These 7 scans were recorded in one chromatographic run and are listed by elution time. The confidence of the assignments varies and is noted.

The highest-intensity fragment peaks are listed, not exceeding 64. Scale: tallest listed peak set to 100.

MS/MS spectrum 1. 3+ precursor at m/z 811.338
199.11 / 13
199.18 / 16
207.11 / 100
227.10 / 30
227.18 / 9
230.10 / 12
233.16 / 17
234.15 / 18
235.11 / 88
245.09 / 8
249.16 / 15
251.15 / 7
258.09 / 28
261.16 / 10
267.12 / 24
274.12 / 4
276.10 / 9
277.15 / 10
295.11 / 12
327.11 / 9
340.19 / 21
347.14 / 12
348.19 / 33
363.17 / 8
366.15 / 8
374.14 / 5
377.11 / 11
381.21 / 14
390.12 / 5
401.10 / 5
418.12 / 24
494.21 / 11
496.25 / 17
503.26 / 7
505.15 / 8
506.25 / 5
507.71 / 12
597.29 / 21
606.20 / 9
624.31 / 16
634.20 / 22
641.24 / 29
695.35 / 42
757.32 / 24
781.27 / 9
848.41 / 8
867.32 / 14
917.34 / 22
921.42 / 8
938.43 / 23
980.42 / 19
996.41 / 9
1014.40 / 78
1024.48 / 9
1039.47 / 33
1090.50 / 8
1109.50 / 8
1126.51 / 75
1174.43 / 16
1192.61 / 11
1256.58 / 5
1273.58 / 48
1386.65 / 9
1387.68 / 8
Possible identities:
* MYAQM[+15.9949]PEIYLC[+57.0215]PC[+57.0215]C[+57.0215]SEFSK picked at isotope +2, probability 0.99
Elemental formula: C104H156N24O33S5
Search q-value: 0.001
Protein: C2 domain-containing protein (LMXM_14_1440, E9APZ2)
Precursor neutral mass: 2430.992 Da (M+2 peak)
Annotation:
199.11 / 13 unknown
199.18 / 16 unknown
207.11 / 100 unknown
227.10 / 30 unknown
227.18 / 9 unknown
230.10 / 12 unknown
233.16 / 17 unknown
234.15 / 18 y(2)+
235.11 / 88 unknown
245.09 / 8 unknown
249.16 / 15 unknown
251.15 / 7 unknown
258.09 / 28 unknown
261.16 / 10 unknown
267.12 / 24 a(2)+
274.12 / 4 unknown
276.10 / 9 unknown
277.15 / 10 unknown
295.11 / 12 b(2)+
327.11 / 9 unknown
340.19 / 21 internal-PEI
347.14 / 12 internal-AQM[+15.9949]
348.19 / 33 unknown
363.17 / 8 internal-YAQ
366.15 / 8 b(3)+
374.14 / 5 internal-M[+15.9949]PE
377.11 / 11 internal-C[+57.0215]SE
381.21 / 14 y(3)+
390.12 / 5 unknown
401.10 / 5 unknown
418.12 / 24 internal-C[+57.0215]PC[+57.0215]
494.21 / 11 b(4)+
496.25 / 17 unknown
503.26 / 7 unknown
505.15 / 8 internal-PC[+57.0215]C[+57.0215]S
506.25 / 5 unknown
507.71 / 12 y(8)++
597.29 / 21 y(5)+
606.20 / 9 unknown
624.31 / 16 unknown
634.20 / 22 internal-PC[+57.0215]C[+57.0215]SE
641.24 / 29 b(5)+
695.35 / 42 unknown
757.32 / 24 y(6)+
781.27 / 9 internal-PC[+57.0215]C[+57.0215]SEF
848.41 / 8 unknown
867.32 / 14 b(7)+
917.34 / 22 y(7)+
921.42 / 8 unknown
938.43 / 23 unknown
980.42 / 19 b(8)+
996.41 / 9 y(8)-H2O+
1014.40 / 78 y(8)+
1024.48 / 9 unknown
1039.47 / 33 unknown
1090.50 / 8 unknown
1109.50 / 8 unknown
1126.51 / 75 unknown
1174.43 / 16 y(9)+
1192.61 / 11 unknown
1256.58 / 5 b(10)+
1273.58 / 48 unknown
1386.65 / 9 unknown
1387.68 / 8 unknown

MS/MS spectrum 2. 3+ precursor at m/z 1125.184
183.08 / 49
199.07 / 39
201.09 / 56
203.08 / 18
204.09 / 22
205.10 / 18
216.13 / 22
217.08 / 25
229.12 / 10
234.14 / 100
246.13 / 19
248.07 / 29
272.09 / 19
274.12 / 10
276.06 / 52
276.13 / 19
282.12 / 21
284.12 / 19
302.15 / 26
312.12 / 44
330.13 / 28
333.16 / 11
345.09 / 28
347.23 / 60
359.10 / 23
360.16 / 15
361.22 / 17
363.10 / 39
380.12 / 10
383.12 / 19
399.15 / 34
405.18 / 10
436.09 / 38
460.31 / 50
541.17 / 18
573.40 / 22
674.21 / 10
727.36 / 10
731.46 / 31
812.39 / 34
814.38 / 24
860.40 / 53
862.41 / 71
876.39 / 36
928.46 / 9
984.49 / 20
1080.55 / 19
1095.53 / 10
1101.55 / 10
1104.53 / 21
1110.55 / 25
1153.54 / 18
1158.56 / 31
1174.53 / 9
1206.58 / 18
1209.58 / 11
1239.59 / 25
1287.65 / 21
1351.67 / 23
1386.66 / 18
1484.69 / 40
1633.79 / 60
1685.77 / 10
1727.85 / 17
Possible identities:
* FGAEVVAFRNDYDSNGPM[+15.9949]VEGLQPQEAMER picked at isotope +1, probability 0.85
* FGAEVVAFRNDYDSN[+0.9840]GPM[+15.9949]VEGLQPQEAMER, probability 0.05
Elemental formula: C144H218N40O50S2
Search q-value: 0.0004
Protein: Dynein heavy chain, cytoplasmic (LMXM_25_0980, E9AXH6)
Precursor neutral mass: 3372.530 Da (M+1 peak)
Annotation under the best match:
183.08 / 49 unknown
199.07 / 39 unknown
201.09 / 56 unknown
203.08 / 18 unknown
204.09 / 22 unknown
205.10 / 18 b(2)+
216.13 / 22 unknown
217.08 / 25 unknown
229.12 / 10 unknown
234.14 / 100 unknown
246.13 / 19 unknown
248.07 / 29 unknown
272.09 / 19 unknown
274.12 / 10 unknown
276.06 / 52 unknown
276.13 / 19 b(3)+
282.12 / 21 unknown
284.12 / 19 unknown
302.15 / 26 unknown
312.12 / 44 unknown
330.13 / 28 unknown
333.16 / 11 unknown
345.09 / 28 unknown
347.23 / 60 unknown
359.10 / 23 unknown
360.16 / 15 unknown
361.22 / 17 unknown
363.10 / 39 unknown
380.12 / 10 unknown
383.12 / 19 unknown
399.15 / 34 unknown
405.18 / 10 b(4)+
436.09 / 38 unknown
460.31 / 50 unknown
541.17 / 18 unknown
573.40 / 22 unknown
674.21 / 10 unknown
727.36 / 10 unknown
731.46 / 31 unknown
812.39 / 34 unknown
814.38 / 24 unknown
860.40 / 53 y(7)+
862.41 / 71 unknown
876.39 / 36 unknown
928.46 / 9 unknown
984.49 / 20 unknown
1080.55 / 19 unknown
1095.53 / 10 unknown
1101.55 / 10 y(9)+
1104.53 / 21 unknown
1110.55 / 25 unknown
1153.54 / 18 unknown
1158.56 / 31 y(10)+
1174.53 / 9 unknown
1206.58 / 18 b(11)+
1209.58 / 11 unknown
1239.59 / 25 unknown
1287.65 / 21 unknown
1351.67 / 23 unknown
1386.66 / 18 y(12)+
1484.69 / 40 b(13)+
1633.79 / 60 unknown
1685.77 / 10 b(15)+
1727.85 / 17 unknown

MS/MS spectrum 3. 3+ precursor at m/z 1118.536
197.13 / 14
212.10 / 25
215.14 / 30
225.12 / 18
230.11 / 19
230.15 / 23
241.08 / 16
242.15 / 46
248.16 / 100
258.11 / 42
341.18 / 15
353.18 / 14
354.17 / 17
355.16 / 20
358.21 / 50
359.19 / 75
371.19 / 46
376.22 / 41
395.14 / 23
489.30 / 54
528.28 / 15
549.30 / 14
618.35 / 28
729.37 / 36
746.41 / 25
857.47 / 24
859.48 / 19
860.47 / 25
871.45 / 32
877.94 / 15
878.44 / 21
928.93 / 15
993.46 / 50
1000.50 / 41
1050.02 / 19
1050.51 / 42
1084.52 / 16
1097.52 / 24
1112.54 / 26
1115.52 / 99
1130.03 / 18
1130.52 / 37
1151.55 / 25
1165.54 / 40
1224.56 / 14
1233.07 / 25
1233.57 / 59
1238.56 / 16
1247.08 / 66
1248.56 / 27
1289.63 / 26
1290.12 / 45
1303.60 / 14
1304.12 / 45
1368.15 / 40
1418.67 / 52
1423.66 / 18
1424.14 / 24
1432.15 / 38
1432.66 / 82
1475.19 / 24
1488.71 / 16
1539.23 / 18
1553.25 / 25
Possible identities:
* EIERTLEEDRQQSNQELC[+57.0215]AYIQELQTK picked at isotope +2, probability 0.70
* EIERTLEEDRQQSNQELC[+57.0215]AYIQ[+0.9840]ELQTK picked at isotope +1, probability 0.20
Protein: Uncharacterized protein (LMXM_32_2440, E9B483)
Precursor neutral mass: 3352.586 Da (M+2 peak)
Annotation under the best match:
197.13 / 14 unknown
212.10 / 25 internal-QT-H2O
215.14 / 30 a(2)+
225.12 / 18 b(2)-H2O+
230.11 / 19 internal-QT
230.15 / 23 y(2)-H2O+
241.08 / 16 unknown
242.15 / 46 internal-IQ
248.16 / 100 y(2)+
258.11 / 42 internal-QE
341.18 / 15 unknown
353.18 / 14 internal-QEL-H2O
354.17 / 17 b(3)-H2O+
355.16 / 20 unknown
358.21 / 50 y(3)-H2O+
359.19 / 75 y(3)-NH3+
371.19 / 46 internal-QEL
376.22 / 41 y(3)+
395.14 / 23 internal-C[+57.0215]AY
489.30 / 54 y(4)+
528.28 / 15 b(4)+
549.30 / 14 unknown
618.35 / 28 y(5)+
729.37 / 36 y(6)-NH3+
746.41 / 25 y(6)+
857.47 / 24 unknown
859.48 / 19 y(7)+
860.47 / 25 unknown
871.45 / 32 b(7)+
877.94 / 15 unknown
878.44 / 21 unknown
928.93 / 15 b(15)++
993.46 / 50 b(16)++
1000.50 / 41 b(8)+
1050.02 / 19 b(17)++
1050.51 / 42 unknown
1084.52 / 16 unknown
1097.52 / 24 b(9)-H2O+
1112.54 / 26 unknown
1115.52 / 99 b(9)+
1130.03 / 18 b(18)++
1130.52 / 37 unknown
1151.55 / 25 unknown
1165.54 / 40 b(19)++
1224.56 / 14 unknown
1233.07 / 25 unknown
1233.57 / 59 unknown
1238.56 / 16 b(20)-NH3++
1247.08 / 66 b(20)++
1248.56 / 27 unknown
1289.63 / 26 unknown
1290.12 / 45 unknown
1303.60 / 14 b(21)++
1304.12 / 45 unknown
1368.15 / 40 unknown
1418.67 / 52 unknown
1423.66 / 18 b(23)-NH3++
1424.14 / 24 unknown
1432.15 / 38 b(23)++
1432.66 / 82 b(23)++ iso1
1475.19 / 24 unknown
1488.71 / 16 b(24)++
1539.23 / 18 unknown
1553.25 / 25 unknown

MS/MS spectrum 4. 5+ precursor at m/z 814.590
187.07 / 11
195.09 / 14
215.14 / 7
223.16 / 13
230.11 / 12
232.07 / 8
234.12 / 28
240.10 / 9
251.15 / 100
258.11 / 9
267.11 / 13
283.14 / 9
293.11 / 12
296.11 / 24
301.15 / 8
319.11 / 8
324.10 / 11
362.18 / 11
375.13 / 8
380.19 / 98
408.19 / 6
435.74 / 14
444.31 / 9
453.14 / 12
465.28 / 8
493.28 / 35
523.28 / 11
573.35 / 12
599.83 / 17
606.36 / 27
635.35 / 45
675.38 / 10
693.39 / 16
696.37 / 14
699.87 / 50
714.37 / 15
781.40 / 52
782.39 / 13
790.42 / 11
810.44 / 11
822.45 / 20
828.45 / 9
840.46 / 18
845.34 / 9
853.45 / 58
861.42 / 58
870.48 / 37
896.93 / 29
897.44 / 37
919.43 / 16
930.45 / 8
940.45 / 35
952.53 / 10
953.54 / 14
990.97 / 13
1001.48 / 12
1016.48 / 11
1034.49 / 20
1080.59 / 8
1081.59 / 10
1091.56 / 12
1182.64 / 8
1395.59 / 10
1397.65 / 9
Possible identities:
* LHEILSFIQTHSFTC[+57.0215]GESTSAC[+57.0215]YEATQVPAEELRR picked at isotope +1, probability 0.95
Elemental formula: C175H271N49O59S2
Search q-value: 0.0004
Protein: Flagellar radial spoke protein (LMXM_13_0430, E9AP67)
Precursor neutral mass: 4067.914 Da (M+1 peak)
Annotation:
187.07 / 11 internal-GE
195.09 / 14 unknown
215.14 / 7 unknown
223.16 / 13 a(2)+
230.11 / 12 internal-QT
232.07 / 8 internal-AC[+57.0215]
234.12 / 28 unknown
240.10 / 9 unknown
251.15 / 100 b(2)+
258.11 / 9 unknown
267.11 / 13 internal-HE
283.14 / 9 internal-ATQ-H2O
293.11 / 12 internal-YE
296.11 / 24 internal-C[+57.0215]Y-CO
301.15 / 8 internal-ATQ
319.11 / 8 internal-TC[+57.0215]G
324.10 / 11 internal-C[+57.0215]Y
362.18 / 11 b(3)-H2O+
375.13 / 8 unknown
380.19 / 98 b(3)+
408.19 / 6 unknown
435.74 / 14 y(7)++
444.31 / 9 y(3)+
453.14 / 12 internal-C[+57.0215]YE
465.28 / 8 a(4)+
493.28 / 35 b(4)+
523.28 / 11 unknown
573.35 / 12 y(4)+
599.83 / 17 y(10)++
606.36 / 27 b(5)+
635.35 / 45 y(11)++
675.38 / 10 b(6)-H2O+
693.39 / 16 b(6)+
696.37 / 14 internal-PAEELR
699.87 / 50 y(12)++
714.37 / 15 unknown
781.40 / 52 y(13)++
782.39 / 13 unknown
790.42 / 11 unknown
810.44 / 11 unknown
822.45 / 20 b(7)-H2O+
828.45 / 9 unknown
840.46 / 18 b(7)+
845.34 / 9 unknown
853.45 / 58 y(7)-NH3+
861.42 / 58 y(14)++
870.48 / 37 y(7)+
896.93 / 29 y(15)++
897.44 / 37 y(15)++ iso1
919.43 / 16 unknown
930.45 / 8 unknown
940.45 / 35 y(16)++
952.53 / 10 y(8)-NH3+
953.54 / 14 b(8)+
990.97 / 13 y(17)++
1001.48 / 12 unknown
1016.48 / 11 unknown
1034.49 / 20 y(18)++
1080.59 / 8 unknown
1081.59 / 10 unknown
1091.56 / 12 unknown
1182.64 / 8 unknown
1395.59 / 10 unknown
1397.65 / 9 unknown

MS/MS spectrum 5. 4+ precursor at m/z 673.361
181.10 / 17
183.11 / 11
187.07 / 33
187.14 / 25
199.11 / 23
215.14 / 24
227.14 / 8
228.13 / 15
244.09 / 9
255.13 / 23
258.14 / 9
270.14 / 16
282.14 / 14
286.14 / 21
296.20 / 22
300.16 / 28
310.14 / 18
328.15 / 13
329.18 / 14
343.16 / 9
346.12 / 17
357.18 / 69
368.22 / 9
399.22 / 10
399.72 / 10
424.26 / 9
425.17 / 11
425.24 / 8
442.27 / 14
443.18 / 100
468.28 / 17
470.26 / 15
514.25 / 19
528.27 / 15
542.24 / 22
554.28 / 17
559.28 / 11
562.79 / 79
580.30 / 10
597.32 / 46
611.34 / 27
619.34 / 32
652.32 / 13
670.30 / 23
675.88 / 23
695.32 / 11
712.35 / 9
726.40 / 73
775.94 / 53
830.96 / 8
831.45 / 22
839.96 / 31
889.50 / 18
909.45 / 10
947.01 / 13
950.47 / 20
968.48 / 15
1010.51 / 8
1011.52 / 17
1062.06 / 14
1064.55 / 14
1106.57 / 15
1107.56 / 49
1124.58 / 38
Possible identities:
* DAIGLPTEDVQVTLLPTTIDEHRR picked at isotope +1, probability 0.99
Elemental formula: C116H193N33O40
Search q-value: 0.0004
Protein: Paraflagellar rod component (LMXM_36_4780, E9ATR2)
Precursor neutral mass: 2689.415 Da (M+1 peak)
Annotation:
181.10 / 17 internal-PT-H2O
183.11 / 11 unknown
187.07 / 33 b(2)+
187.14 / 25 internal-TL-CO
199.11 / 23 internal-PT
215.14 / 24 internal-TL
227.14 / 8 unknown
228.13 / 15 internal-VQ
244.09 / 9 unknown
255.13 / 23 unknown
258.14 / 9 unknown
270.14 / 16 unknown
282.14 / 14 b(3)-H2O+
286.14 / 21 unknown
296.20 / 22 unknown
300.16 / 28 b(3)+
310.14 / 18 internal-PTE-H2O
328.15 / 13 internal-PTE
329.18 / 14 a(4)+
343.16 / 9 internal-DVQ
346.12 / 17 internal-TED
357.18 / 69 b(4)+
368.22 / 9 unknown
399.22 / 10 unknown
399.72 / 10 unknown
424.26 / 9 unknown
425.17 / 11 unknown
425.24 / 8 unknown
442.27 / 14 unknown
443.18 / 100 internal-PTED
468.28 / 17 y(3)+
470.26 / 15 b(5)+
514.25 / 19 unknown
528.27 / 15 internal-PTTID
542.24 / 22 internal-PTEDV
554.28 / 17 y(9)-NH3++
559.28 / 11 unknown
562.79 / 79 y(9)++
580.30 / 10 y(4)-NH3+
597.32 / 46 y(4)+
611.34 / 27 unknown
619.34 / 32 y(10)++
652.32 / 13 unknown
670.30 / 23 internal-PTEDVQ
675.88 / 23 y(11)++
695.32 / 11 y(5)-NH3+
712.35 / 9 y(5)+
726.40 / 73 y(12)++
775.94 / 53 y(13)++
830.96 / 8 y(14)-H2O++
831.45 / 22 y(14)-NH3++
839.96 / 31 y(14)++
889.50 / 18 y(15)++
909.45 / 10 y(7)-NH3+
947.01 / 13 y(16)++
950.47 / 20 unknown
968.48 / 15 unknown
1010.51 / 8 y(8)-NH3+
1011.52 / 17 unknown
1062.06 / 14 y(18)++
1064.55 / 14 unknown
1106.57 / 15 y(9)-H2O+
1107.56 / 49 y(9)-NH3+
1124.58 / 38 y(9)+

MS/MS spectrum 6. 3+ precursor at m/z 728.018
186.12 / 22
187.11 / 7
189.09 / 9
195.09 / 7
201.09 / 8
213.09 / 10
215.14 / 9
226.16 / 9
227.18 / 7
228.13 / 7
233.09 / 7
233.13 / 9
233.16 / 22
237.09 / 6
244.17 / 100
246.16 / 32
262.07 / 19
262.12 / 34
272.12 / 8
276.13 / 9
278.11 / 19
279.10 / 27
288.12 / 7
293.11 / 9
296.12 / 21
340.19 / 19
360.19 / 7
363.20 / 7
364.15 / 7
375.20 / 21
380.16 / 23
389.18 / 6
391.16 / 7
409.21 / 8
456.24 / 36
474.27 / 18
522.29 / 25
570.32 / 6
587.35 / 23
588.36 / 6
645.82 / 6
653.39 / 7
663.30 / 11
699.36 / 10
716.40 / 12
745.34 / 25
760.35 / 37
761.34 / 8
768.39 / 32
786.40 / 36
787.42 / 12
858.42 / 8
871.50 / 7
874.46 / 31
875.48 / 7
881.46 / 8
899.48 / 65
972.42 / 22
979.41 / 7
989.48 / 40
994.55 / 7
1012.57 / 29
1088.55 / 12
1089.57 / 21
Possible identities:
* SEYEAQAAELVDSAELVEAR picked at isotope +2, probability 0.99
Elemental formula: C92H146N24O37
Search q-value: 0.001
Protein: Uncharacterized protein (LMXM_33_2560, E9B547)
Precursor neutral mass: 2181.032 Da (M+2 peak)
Annotation:
186.12 / 22 unknown
187.11 / 7 unknown
189.09 / 9 a(2)+
195.09 / 7 unknown
201.09 / 8 unknown
213.09 / 10 unknown
215.14 / 9 unknown
226.16 / 9 unknown
227.18 / 7 unknown
228.13 / 7 unknown
233.09 / 7 unknown
233.13 / 9 unknown
233.16 / 22 unknown
237.09 / 6 unknown
244.17 / 100 unknown
246.16 / 32 y(2)+
262.07 / 19 unknown
262.12 / 34 unknown
272.12 / 8 internal-AAE
276.13 / 9 unknown
278.11 / 19 unknown
279.10 / 27 unknown
288.12 / 7 internal-SAE
293.11 / 9 unknown
296.12 / 21 unknown
340.19 / 19 unknown
360.19 / 7 unknown
363.20 / 7 unknown
364.15 / 7 internal-YEA
375.20 / 21 y(3)+
380.16 / 23 unknown
389.18 / 6 unknown
391.16 / 7 unknown
409.21 / 8 unknown
456.24 / 36 unknown
474.27 / 18 y(4)+
522.29 / 25 unknown
570.32 / 6 y(5)-NH3+
587.35 / 23 y(5)+
588.36 / 6 unknown
645.82 / 6 unknown
653.39 / 7 unknown
663.30 / 11 unknown
699.36 / 10 y(6)-NH3+
716.40 / 12 y(6)+
745.34 / 25 unknown
760.35 / 37 unknown
761.34 / 8 unknown
768.39 / 32 unknown
786.40 / 36 unknown
787.42 / 12 y(7)+
858.42 / 8 unknown
871.50 / 7 unknown
874.46 / 31 y(8)+
875.48 / 7 unknown
881.46 / 8 unknown
899.48 / 65 unknown
972.42 / 22 unknown
979.41 / 7 b(9)+
989.48 / 40 y(9)+
994.55 / 7 unknown
1012.57 / 29 unknown
1088.55 / 12 y(10)+
1089.57 / 21 unknown

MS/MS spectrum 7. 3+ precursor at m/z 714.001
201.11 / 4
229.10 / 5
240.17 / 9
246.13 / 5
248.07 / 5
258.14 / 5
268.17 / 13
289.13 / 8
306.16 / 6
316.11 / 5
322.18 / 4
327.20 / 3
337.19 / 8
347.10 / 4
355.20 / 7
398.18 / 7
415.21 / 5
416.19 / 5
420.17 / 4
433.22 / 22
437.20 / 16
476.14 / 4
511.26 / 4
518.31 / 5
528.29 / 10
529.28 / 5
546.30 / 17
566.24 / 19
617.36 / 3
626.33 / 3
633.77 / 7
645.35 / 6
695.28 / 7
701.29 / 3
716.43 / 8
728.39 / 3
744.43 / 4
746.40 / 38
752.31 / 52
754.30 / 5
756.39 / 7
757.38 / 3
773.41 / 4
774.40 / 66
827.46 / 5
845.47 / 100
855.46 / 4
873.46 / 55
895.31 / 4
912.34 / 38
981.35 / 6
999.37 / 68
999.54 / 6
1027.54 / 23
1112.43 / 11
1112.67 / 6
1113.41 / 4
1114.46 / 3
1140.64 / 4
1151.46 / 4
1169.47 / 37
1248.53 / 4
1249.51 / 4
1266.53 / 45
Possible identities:
* EFRLPMVPGLSC[+57.0215]GEEMMR picked at isotope +1, probability 0.99
Elemental formula: C90H147N25O27S4
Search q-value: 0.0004
Protein: DM10 domain-containing protein (LMXM_27_0870, E9AYY9)
Precursor neutral mass: 2138.981 Da (M+1 peak)
Annotation:
201.11 / 4 internal-PM-CO
229.10 / 5 internal-PM
240.17 / 9 unknown
246.13 / 5 unknown
248.07 / 5 internal-SC[+57.0215]
258.14 / 5 internal-GLS
268.17 / 13 internal-PGL
289.13 / 8 y(2)-NH3+
306.16 / 6 y(2)+
316.11 / 5 internal-GEE
322.18 / 4 b(5)++
327.20 / 3 unknown
337.19 / 8 unknown
347.10 / 4 internal-C[+57.0215]GE
355.20 / 7 internal-PGLS
398.18 / 7 unknown
415.21 / 5 b(3)-H2O+
416.19 / 5 b(3)-NH3+
420.17 / 4 y(3)-NH3+
433.22 / 22 b(3)+
437.20 / 16 y(3)+
476.14 / 4 internal-C[+57.0215]GEE
511.26 / 4 unknown
518.31 / 5 a(4)+
528.29 / 10 b(4)-H2O+
529.28 / 5 unknown
546.30 / 17 b(4)+
566.24 / 19 y(4)+
617.36 / 3 unknown
626.33 / 3 b(5)-NH3+
633.77 / 7 y(11)++
645.35 / 6 unknown
695.28 / 7 y(5)+
701.29 / 3 unknown
716.43 / 8 unknown
728.39 / 3 unknown
744.43 / 4 unknown
746.40 / 38 a(6)+
752.31 / 52 y(6)+
754.30 / 5 unknown
756.39 / 7 b(6)-H2O+
757.38 / 3 unknown
773.41 / 4 unknown
774.40 / 66 b(6)+
827.46 / 5 unknown
845.47 / 100 a(7)+
855.46 / 4 b(7)-H2O+
873.46 / 55 b(7)+
895.31 / 4 y(7)-NH3+
912.34 / 38 y(7)+
981.35 / 6 y(8)-H2O+
999.37 / 68 y(8)+
999.54 / 6 a(9)+
1027.54 / 23 b(9)+
1112.43 / 11 unknown
1112.67 / 6 unknown
1113.41 / 4 unknown
1114.46 / 3 unknown
1140.64 / 4 unknown
1151.46 / 4 y(10)-H2O+
1169.47 / 37 y(10)+
1248.53 / 4 unknown
1249.51 / 4 unknown
1266.53 / 45 y(11)+

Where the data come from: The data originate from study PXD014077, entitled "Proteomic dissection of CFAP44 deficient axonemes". Organism of origin: Leishmania mexicana MHOM/GT/2001/U1103. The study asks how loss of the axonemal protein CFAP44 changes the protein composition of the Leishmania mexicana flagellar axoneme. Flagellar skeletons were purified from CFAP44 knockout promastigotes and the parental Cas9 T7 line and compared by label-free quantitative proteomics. Conditions of this sample: strain: MHOM/GT/2001/U1103 Cas9 T7; material: flagellar skeletons (axonemes) of promastigotes; genotype: parental (Cas9 T7); extract: detergent- and salt-insoluble flagellar skeleton fraction. Proteins were cut into peptides with trypsin. Which instrument and fragmentation? Q Exactive and HCD.